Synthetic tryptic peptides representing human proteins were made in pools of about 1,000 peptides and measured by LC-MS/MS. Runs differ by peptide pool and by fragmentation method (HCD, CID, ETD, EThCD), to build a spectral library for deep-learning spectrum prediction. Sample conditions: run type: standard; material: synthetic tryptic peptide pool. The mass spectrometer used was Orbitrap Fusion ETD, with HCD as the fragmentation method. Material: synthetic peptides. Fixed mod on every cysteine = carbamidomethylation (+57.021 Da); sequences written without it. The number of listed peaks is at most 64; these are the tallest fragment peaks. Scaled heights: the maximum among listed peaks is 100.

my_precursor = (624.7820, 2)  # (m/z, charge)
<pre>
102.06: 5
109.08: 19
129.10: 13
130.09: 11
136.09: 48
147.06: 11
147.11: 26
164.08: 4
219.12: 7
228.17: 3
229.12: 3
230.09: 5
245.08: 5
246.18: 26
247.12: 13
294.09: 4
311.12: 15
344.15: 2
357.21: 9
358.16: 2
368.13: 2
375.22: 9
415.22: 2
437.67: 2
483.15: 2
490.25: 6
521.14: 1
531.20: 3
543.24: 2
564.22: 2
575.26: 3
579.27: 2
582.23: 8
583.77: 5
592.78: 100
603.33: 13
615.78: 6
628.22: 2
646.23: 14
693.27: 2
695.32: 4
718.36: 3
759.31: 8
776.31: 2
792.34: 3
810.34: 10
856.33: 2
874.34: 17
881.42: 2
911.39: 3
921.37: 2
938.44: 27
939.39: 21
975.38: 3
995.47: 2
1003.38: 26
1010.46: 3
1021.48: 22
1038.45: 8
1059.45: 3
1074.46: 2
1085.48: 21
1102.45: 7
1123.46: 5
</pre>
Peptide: [Delta:H(2)C(2)]-HM[Oxidation]GYDIDEVK
Probability correct: 70%
Other possibilities: n/a
Ions assigned: {"Imm-E": 102.06, "y1-H2O": 129.10, "y1-NH3": 130.09, "a1": 136.09, "y1": 147.11, "b1": 164.08, "y2-H2O": 228.17, "internal DI": 229.12, "internal DE": 245.08, "y2": 246.18, "b2-CH4SO": 247.12, "b2": 311.12, "internal DID": 344.15, "y3-H2O": 357.21, "internal IDE": 358.16, "b3": 368.13, "y3": 375.22, "b7 2+": 437.67, "internal M[Oxidation]GYD": 483.15, "y4": 490.25, "b4": 531.20, "y9 2+": 543.24, "b5-CH4SO": 582.23, "prec-CH4SO 2+": 592.78, "y5": 603.33, "prec-H2O 2+": 615.78, "b5-H2O": 628.22, "b5": 646.23, "b6-CH4SO": 695.32, "y6": 718.36, "b6": 759.31, "b7-CH4SO": 810.34, "b7-H2O": 856.33, "b7": 874.34, "y7": 881.42, "y8": 938.44, "b8-CH4SO": 939.39, "a8": 975.38, "b8": 1003.38, "y9-CH4SO": 1021.48, "b9-CH4SO": 1038.45, "a9": 1074.46, "y9": 1085.48, "b9": 1102.45}